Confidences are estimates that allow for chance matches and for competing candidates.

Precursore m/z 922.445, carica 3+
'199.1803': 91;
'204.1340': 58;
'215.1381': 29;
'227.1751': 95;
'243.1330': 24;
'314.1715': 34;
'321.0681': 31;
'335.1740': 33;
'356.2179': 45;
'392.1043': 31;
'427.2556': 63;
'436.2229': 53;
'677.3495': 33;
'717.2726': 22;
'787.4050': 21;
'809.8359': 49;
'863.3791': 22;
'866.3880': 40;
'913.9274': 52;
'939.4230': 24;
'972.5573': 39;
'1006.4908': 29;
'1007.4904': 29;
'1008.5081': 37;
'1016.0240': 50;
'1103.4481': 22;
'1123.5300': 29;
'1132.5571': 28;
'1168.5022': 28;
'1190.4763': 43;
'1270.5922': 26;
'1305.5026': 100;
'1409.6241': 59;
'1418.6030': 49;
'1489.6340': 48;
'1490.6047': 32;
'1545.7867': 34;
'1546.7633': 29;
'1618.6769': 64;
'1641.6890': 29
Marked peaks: 1545.7867 [y13], 1016.0240 [y17 2+], 321.0681 [b2 +C[+57.0215]C[+57.0215]], 392.1043 [b3 +A], 1007.4904 [y17-NH3 2+], 717.2726 [b6-H2O]
Hits:
- C[+57.0215]C[+57.0215]ATLEPFLQGPENNEALM[+15.9949]WLKK (60%)
Measured neutral mass: 2764.313 Da

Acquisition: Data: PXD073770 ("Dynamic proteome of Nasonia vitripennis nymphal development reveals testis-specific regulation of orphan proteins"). Organism(s): Nasonia vitripennis. For digestion, trypsin was used. The instrument used was Q Exactive HF.